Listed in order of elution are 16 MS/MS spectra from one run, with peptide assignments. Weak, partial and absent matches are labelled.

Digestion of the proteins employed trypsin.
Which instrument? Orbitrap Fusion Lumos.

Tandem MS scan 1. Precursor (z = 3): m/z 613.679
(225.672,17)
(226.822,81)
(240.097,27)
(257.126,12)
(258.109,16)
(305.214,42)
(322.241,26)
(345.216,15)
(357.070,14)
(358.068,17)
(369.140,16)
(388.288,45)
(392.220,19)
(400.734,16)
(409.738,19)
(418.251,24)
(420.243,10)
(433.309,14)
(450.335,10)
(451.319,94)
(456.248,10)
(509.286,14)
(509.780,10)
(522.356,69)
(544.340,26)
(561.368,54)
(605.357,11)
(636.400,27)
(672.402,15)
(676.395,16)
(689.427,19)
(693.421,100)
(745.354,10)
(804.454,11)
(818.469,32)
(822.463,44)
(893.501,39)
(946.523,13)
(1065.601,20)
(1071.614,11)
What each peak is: [(451.32, "y1"), (522.36, "y2"), (636.40, "y3"), (693.42, "y4"), (822.46, "y5"), (893.50, "y6"), (433.31, "b1"), (561.37, "b2"), (689.43, "b3"), (345.22, "b3^2+"), (818.47, "b4"), (409.74, "b4^2+"), (946.52, "b5"), (509.29, "b6^2+"), (676.40, "y4-NH3"), (804.45, "y5-H2O"), (544.34, "b2-NH3"), (672.40, "b3-NH3"), (400.73, "b4-H2O^2+"), (240.10, "int QE-H2O"), (257.13, "int QQ"), (258.11, "int QE"), (305.21, "cleaved tag")]
Top hit: (tmtpro)-KQQEQAEGNAK(tmtpro) (confidence 85%); K(tmtpro)QQEQAEGNAK(tmtpro) (confidence 15%)
Explained intensity: 67%; Bond coverage: 10 of 10; Protein match: Peptidyl-prolyl cis-trans isomerase (fkpA, Q6MK44); Residues: 90-100; Precursor neutral mass: 1838.015 Da

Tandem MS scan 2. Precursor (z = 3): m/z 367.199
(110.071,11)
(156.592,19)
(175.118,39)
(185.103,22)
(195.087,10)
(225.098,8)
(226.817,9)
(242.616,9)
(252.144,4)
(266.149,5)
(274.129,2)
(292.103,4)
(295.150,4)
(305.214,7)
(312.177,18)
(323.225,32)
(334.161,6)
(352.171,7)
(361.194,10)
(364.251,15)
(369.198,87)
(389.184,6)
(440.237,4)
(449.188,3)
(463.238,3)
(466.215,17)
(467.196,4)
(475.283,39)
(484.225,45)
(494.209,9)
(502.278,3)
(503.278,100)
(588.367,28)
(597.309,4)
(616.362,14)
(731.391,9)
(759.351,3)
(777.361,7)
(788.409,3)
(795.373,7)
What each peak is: [(175.12, "y1"), (312.18, "y2"), (156.59, "y2^2+"), (369.20, "y3"), (185.10, "y3^2+"), (484.23, "y4"), (242.62, "y4^2+"), (597.31, "y5"), (503.28, "b2"), (616.36, "b3"), (731.39, "b4"), (788.41, "b5"), (463.24, "b6^2+"), (295.15, "y2-NH3"), (352.17, "y3-NH3"), (466.22, "y4-H2O"), (467.20, "y4-NH3"), (334.16, "y6-NH3^2+"), (475.28, "a2"), (588.37, "a3"), (361.19, "precursor-H2O^3+"), (195.09, "int GH"), (110.07, "Imm-H"), (305.21, "cleaved tag")]
Top hit: (tmtpro)-Q(-nh3)SLDGHR (confidence 65%)
Precursor neutral mass: 1098.575 Da

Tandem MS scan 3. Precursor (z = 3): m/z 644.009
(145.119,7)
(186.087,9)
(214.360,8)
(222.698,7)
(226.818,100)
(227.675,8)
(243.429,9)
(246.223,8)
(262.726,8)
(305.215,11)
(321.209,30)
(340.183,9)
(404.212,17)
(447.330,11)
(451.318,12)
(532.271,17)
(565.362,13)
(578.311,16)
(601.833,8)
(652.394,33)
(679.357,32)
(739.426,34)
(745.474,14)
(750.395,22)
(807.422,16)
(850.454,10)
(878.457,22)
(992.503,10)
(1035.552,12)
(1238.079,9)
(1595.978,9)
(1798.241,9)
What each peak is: [(451.32, "y1"), (565.36, "y2"), (652.39, "y3"), (739.43, "y4"), (578.31, "b3"), (679.36, "b4"), (750.40, "b5"), (807.42, "b6"), (878.46, "b7"), (992.50, "b8"), (850.45, "y5-NH3"), (186.09, "int AN"), (305.22, "cleaved tag")]
Top hit: (tmtpro)-TGN(deam)TAGANAQSSNK(tmtpro) (confidence 95%)
Explained intensity: 44%; Bond coverage: 10 of 13; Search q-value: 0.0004; Protein match: Hypothetical abductin-like protein (Bd0834, Q6MPL5); Residues: 482-495; Precursor neutral mass: 1929.005 Da

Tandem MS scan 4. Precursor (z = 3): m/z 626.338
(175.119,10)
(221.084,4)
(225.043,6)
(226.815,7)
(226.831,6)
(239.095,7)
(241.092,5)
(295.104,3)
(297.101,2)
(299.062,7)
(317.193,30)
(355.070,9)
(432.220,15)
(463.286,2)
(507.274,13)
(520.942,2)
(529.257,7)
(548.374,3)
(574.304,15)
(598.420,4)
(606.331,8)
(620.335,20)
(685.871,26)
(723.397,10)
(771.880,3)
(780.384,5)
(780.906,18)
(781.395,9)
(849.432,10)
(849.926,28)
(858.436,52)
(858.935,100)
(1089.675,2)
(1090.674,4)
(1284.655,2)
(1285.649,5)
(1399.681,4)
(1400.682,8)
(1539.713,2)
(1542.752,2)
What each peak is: [(175.12, "y1"), (317.19, "y3"), (432.22, "y4"), (685.87, "y10^2+"), (507.27, "b2"), (723.40, "b8^2+"), (780.91, "b9^2+"), (620.34, "precursor-H2O^3+")]
Top hit: (tmtpro)-SDVQAAK(tmtpro)DDAAR plus a sodium ion in place of a proton (+21.982 Da), site not determined (confidence 40%)
Precursor neutral mass: 1875.992 Da

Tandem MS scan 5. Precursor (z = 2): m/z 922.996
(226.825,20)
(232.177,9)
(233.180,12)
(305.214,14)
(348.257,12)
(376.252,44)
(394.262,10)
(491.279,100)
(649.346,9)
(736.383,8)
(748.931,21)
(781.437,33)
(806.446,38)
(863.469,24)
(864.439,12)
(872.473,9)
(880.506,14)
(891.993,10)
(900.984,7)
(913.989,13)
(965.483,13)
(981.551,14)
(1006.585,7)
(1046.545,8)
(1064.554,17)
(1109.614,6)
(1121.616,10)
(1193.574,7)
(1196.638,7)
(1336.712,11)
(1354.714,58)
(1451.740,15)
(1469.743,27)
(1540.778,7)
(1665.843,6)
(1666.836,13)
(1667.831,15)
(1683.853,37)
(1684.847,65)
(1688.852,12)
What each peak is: [(781.44, "y4"), (880.51, "y5"), (981.55, "y6"), (1109.61, "y7"), (1196.64, "y8"), (1354.71, "y10"), (1469.74, "y11"), (376.25, "b1"), (491.28, "b2"), (649.35, "b4"), (736.38, "b5"), (864.44, "b6"), (965.48, "b7"), (1064.55, "b8"), (748.93, "b9^2+"), (806.45, "b10^2+"), (863.47, "b11^2+"), (1336.71, "y10-H2O"), (1451.74, "y11-H2O"), (1046.55, "b8-H2O"), (348.26, "a1"), (913.99, "precursor-H2O^2+"), (305.21, "cleaved tag")]
Top hit: (tmtpro)-AN(deam)GTSQTVK(tmtpro)DNT (confidence 99%)
Explained intensity: 67%; Bond coverage: 10 of 11; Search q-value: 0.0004; Precursor neutral mass: 1843.977 Da

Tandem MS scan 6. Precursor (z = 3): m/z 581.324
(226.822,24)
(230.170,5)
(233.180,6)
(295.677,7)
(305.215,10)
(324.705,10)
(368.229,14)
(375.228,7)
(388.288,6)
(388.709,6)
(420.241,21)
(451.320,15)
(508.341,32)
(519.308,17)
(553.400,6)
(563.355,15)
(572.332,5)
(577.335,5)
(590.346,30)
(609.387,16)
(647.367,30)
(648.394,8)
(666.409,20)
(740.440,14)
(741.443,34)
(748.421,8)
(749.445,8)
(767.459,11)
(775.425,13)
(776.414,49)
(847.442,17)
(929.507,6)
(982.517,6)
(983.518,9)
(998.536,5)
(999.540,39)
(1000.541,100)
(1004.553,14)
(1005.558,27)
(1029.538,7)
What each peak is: [(451.32, "y1"), (508.34, "y2"), (609.39, "y3"), (666.41, "y4"), (767.46, "y5"), (420.24, "b1"), (519.31, "b2"), (590.35, "b3"), (647.37, "b4"), (776.41, "b5"), (847.44, "b6"), (648.39, "y4-H2O"), (324.71, "y4-H2O^2+"), (749.45, "y5-H2O"), (375.23, "y5-H2O^2+"), (572.33, "b3-H2O"), (305.22, "cleaved tag")]
Top hit: (tmtpro)-DVAGQ(deam)AQTGTGK(tmtpro) (confidence 98%)
Explained intensity: 45%; Bond coverage: 11 of 11; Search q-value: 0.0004; Precursor neutral mass: 1740.950 Da

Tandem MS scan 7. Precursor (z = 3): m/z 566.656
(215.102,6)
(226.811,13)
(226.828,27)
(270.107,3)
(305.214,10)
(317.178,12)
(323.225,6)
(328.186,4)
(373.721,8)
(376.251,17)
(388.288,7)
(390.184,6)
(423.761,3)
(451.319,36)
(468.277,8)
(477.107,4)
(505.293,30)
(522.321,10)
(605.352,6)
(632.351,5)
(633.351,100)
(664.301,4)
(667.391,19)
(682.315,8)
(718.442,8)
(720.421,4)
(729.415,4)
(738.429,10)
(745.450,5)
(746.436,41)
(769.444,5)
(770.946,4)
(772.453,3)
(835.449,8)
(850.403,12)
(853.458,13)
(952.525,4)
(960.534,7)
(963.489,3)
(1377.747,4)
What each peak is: [(451.32, "y1"), (667.39, "y3"), (738.43, "y4"), (853.46, "y5"), (952.53, "y6"), (376.25, "b1"), (505.29, "b2"), (633.35, "b3"), (746.44, "b4"), (960.53, "b6"), (720.42, "y4-H2O"), (835.45, "y5-H2O"), (729.42, "b4-NH3"), (605.35, "a3"), (718.44, "a4"), (215.10, "int VD"), (328.19, "int IVD"), (305.21, "cleaved tag")]
Top hit: (tmtpro)-AQ(deam)QIVDATDK(tmtpro) (confidence 98%)
Explained intensity: 67%; Bond coverage: 8 of 9; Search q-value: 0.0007; Precursor neutral mass: 1696.946 Da

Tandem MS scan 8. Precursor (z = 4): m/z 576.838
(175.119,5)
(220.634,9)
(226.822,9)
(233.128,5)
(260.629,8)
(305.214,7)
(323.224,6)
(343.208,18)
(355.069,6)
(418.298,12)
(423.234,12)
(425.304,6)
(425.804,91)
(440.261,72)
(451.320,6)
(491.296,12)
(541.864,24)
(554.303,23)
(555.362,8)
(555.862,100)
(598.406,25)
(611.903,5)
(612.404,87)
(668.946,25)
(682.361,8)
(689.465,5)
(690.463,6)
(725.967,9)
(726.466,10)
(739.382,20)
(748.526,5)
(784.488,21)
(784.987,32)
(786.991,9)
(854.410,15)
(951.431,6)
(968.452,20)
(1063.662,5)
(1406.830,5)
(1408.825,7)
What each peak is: [(175.12, "y1"), (343.21, "y3"), (440.26, "y4"), (220.63, "y4^2+"), (554.30, "y5"), (682.36, "y6"), (739.38, "y7"), (854.41, "y8"), (968.45, "y9"), (418.30, "b1"), (425.80, "b2^2+"), (555.86, "b4^2+"), (612.40, "b5^2+"), (668.95, "b6^2+"), (725.97, "b7^2+"), (423.23, "y4-NH3"), (951.43, "y9-NH3"), (305.21, "cleaved tag"), (726.47, "b7^2+ iso1")]
Top hit: (tmtpro)-IK(tmtpro)PYLLNN(deam)GQNPPAR (confidence 99%)
Explained intensity: 72%; Bond coverage: 12 of 14; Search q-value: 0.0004; Precursor neutral mass: 2303.323 Da

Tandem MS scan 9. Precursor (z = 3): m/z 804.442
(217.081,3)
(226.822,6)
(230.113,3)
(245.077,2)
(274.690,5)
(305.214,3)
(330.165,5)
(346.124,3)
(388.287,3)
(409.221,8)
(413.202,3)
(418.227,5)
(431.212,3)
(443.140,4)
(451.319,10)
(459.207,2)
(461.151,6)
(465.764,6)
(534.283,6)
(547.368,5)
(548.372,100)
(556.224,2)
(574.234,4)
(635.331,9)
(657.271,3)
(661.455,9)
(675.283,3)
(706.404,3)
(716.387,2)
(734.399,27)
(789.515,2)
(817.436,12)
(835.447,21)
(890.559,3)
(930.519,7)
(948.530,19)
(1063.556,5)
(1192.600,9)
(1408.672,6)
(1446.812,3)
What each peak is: [(451.32, "y1"), (548.37, "y2"), (274.69, "y2^2+"), (661.46, "y3"), (789.52, "y4"), (890.56, "y5"), (534.28, "b3"), (635.33, "b4"), (734.40, "b5"), (835.45, "b6"), (948.53, "b7"), (1063.56, "b8"), (1192.60, "b9"), (1408.67, "b11"), (716.39, "b5-H2O"), (817.44, "b6-H2O"), (930.52, "b7-H2O"), (706.40, "a5"), (217.08, "int DT"), (230.11, "int TQ"), (245.08, "int N(deam)E"), (330.17, "int TLN(deam)"), (346.12, "int N(deam)ET"), (431.21, "int TDLT"), (459.21, "int TLN(deam)E"), (461.15, "int N(deam)ETD"), (305.21, "cleaved tag")]
Top hit: (tmtpro)-GGDTVTLN(deam)ETDLTQIPK(tmtpro) (confidence 99%)
Explained intensity: 84%; Bond coverage: 13 of 16; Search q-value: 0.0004; Precursor neutral mass: 2410.304 Da

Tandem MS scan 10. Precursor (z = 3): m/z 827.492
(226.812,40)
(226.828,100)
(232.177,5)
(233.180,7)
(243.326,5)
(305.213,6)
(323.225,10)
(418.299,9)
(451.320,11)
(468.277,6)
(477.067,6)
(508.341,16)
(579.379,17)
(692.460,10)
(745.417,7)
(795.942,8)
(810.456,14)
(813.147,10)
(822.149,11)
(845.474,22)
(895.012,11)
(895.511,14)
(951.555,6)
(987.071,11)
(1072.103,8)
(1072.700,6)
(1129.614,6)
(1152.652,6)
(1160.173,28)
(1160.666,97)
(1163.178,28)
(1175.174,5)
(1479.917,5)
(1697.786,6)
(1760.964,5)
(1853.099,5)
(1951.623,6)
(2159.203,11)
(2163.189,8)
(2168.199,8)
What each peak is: [(451.32, "y1"), (508.34, "y2"), (579.38, "y3"), (692.46, "y4"), (1072.70, "y8"), (468.28, "b1"), (845.47, "b9^2+"), (895.01, "b10^2+"), (951.56, "b11^2+"), (987.07, "b12^2+"), (305.21, "cleaved tag"), (895.51, "b10^2+ iso1")]
Top hit: (tmtpro)-YK(tmtpro)QEQTPLAVIAGK(tmtpro) + a sodium ion in place of a proton (+21.982 Da) (site open) (confidence 90%)
Precursor neutral mass: 2479.454 Da

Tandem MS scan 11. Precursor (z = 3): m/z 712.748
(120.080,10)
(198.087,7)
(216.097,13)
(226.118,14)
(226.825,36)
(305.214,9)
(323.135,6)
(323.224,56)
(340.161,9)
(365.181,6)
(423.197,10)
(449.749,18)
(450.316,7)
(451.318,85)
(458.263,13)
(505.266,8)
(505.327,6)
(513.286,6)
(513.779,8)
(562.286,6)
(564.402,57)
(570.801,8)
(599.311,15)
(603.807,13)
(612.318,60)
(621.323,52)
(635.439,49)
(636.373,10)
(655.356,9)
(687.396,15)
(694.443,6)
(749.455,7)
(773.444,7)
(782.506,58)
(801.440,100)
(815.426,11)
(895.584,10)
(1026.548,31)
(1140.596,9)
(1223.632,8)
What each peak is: [(451.32, "y1"), (564.40, "y2"), (635.44, "y3"), (782.51, "y4"), (895.58, "y5"), (687.40, "b4"), (801.44, "b5"), (1026.55, "b7"), (1140.60, "b8"), (1223.63, "b9-H2O"), (773.44, "a5"), (198.09, "int TN-H2O"), (216.10, "int TN"), (226.12, "int PQ"), (340.16, "int NPQ"), (120.08, "Imm-F"), (305.21, "cleaved tag")]
Top hit: (tmtpro)-Q(-nh3)AVTNPQNTLFAIK(tmtpro) (confidence 55%); (tmtpro)-QAVTN(-nh3)PQNTLFAIK(tmtpro) (confidence 15%)
Precursor neutral mass: 2135.222 Da

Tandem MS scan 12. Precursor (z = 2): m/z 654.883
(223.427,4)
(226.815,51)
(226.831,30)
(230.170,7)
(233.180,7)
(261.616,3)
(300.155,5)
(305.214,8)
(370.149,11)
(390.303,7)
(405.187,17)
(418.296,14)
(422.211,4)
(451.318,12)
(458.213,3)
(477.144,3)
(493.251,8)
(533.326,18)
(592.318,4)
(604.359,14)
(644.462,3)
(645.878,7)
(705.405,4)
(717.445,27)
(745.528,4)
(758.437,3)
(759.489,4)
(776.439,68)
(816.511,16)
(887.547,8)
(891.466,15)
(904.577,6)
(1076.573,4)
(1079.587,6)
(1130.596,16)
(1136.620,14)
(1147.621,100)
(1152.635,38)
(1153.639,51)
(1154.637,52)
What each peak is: [(422.21, "y3"), (493.25, "y4"), (592.32, "y5"), (705.41, "y6"), (776.44, "y7"), (891.47, "y8"), (418.30, "b1"), (533.33, "b2"), (604.36, "b3"), (717.45, "b4"), (816.51, "b5"), (887.55, "b6"), (405.19, "y3-NH3"), (390.30, "a1"), (645.88, "precursor-H2O^2+"), (300.16, "int DAI"), (305.21, "cleaved tag")]
Top hit: (tmtpro)-LDAIVAW(kyn)GR (confidence 85%)
Explained intensity: 36%; Bond coverage: 6 of 8; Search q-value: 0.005; Protein match: NADH-quinone oxidoreductase subunit B (nuoB, Q6MIR4); Residues: 34-42; Precursor neutral mass: 1307.751 Da

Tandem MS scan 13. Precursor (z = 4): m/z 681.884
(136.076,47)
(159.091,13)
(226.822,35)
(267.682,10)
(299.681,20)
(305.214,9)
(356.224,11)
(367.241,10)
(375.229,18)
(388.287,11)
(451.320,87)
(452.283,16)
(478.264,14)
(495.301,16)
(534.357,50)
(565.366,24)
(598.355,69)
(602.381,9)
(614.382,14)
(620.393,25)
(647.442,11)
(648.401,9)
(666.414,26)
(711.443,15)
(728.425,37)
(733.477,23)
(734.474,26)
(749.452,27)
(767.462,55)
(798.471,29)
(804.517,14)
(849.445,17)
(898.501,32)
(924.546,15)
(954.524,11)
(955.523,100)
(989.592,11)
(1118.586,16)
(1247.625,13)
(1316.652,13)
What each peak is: [(451.32, "y1"), (614.38, "y2"), (728.43, "y3"), (924.55, "y5"), (620.39, "b3"), (733.48, "b4"), (804.52, "b5"), (989.59, "b7"), (602.38, "b3-H2O"), (136.08, "Imm-Y"), (305.21, "cleaved tag")]
Top hit: (tmtpro)-LTTIANALGNNIN(deam)GQPVNYK(tmtpro) (confidence 60%); (tmtpro)-LTTIANALGN(deam)NINGQPVNYK(tmtpro) (confidence 15%); (tmtpro)-LTTIANALGNN(deam)INGQPVNYK(tmtpro) (confidence 15%)
Precursor neutral mass: 2723.507 Da

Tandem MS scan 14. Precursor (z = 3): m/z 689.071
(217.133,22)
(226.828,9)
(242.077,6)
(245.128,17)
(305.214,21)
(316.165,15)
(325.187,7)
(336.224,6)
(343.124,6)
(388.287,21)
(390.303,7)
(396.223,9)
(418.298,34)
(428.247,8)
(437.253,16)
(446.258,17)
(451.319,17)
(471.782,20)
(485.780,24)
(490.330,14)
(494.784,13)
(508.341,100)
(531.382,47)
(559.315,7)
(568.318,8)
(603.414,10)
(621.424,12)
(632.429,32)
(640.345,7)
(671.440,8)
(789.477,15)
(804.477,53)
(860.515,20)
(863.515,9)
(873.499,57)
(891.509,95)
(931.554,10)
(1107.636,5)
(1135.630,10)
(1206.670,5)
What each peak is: nothing assigned
Top hit: no confident match
Precursor neutral mass: 2064.191 Da

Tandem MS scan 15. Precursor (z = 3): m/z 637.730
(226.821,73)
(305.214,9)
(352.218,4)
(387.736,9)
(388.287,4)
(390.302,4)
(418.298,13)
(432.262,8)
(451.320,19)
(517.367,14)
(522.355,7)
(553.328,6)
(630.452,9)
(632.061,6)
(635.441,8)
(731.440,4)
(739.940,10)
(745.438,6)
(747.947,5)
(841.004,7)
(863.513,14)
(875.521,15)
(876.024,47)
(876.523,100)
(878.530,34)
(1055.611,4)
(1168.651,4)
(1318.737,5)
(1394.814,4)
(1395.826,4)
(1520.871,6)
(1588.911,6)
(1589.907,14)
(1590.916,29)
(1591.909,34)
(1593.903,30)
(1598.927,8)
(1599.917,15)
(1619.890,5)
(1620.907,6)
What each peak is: [(451.32, "y1"), (1168.65, "y7"), (1394.81, "y9"), (418.30, "b1"), (517.37, "b2"), (630.45, "b3"), (390.30, "a1"), (632.06, "precursor-NH3^3+"), (305.21, "cleaved tag"), (1395.83, "y9 iso1")]
Top hit: (tmtpro)-LVLINPELLEK(tmtpro), carrying a sodium ion in place of a proton (+21.982 Da) at an undetermined site (confidence 40%)
Precursor neutral mass: 1910.168 Da

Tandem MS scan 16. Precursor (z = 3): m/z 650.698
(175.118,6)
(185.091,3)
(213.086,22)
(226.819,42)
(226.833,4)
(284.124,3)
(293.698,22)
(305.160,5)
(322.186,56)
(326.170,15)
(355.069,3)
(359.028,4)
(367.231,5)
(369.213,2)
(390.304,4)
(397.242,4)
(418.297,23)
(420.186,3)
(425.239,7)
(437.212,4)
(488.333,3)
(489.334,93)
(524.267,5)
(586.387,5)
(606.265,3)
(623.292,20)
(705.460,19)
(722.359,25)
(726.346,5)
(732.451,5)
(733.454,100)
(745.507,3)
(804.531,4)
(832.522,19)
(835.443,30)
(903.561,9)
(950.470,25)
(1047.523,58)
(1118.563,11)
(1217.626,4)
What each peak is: [(175.12, "y1"), (322.19, "y2"), (437.21, "y3"), (623.29, "y4"), (722.36, "y5"), (835.44, "y6"), (950.47, "y7"), (1047.52, "y8"), (524.27, "y8^2+"), (1118.56, "y9"), (1217.63, "y10"), (418.30, "b1"), (489.33, "b2"), (586.39, "b3"), (733.45, "b4"), (832.52, "b5"), (903.56, "b6"), (305.16, "y2-NH3"), (420.19, "y3-NH3"), (606.27, "y4-NH3"), (390.30, "a1"), (705.46, "a4"), (804.53, "a5"), (185.09, "int PD-CO"), (213.09, "int PD"), (284.12, "int APD"), (326.17, "int PDI"), (425.24, "int PDIV"), (726.35, "int PDIVWD")]
Top hit: (tmtpro)-LAPFVAPDIVWDFR (confidence 99%)
Explained intensity: 86%; Bond coverage: 13 of 13; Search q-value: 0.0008; Precursor neutral mass: 1949.072 Da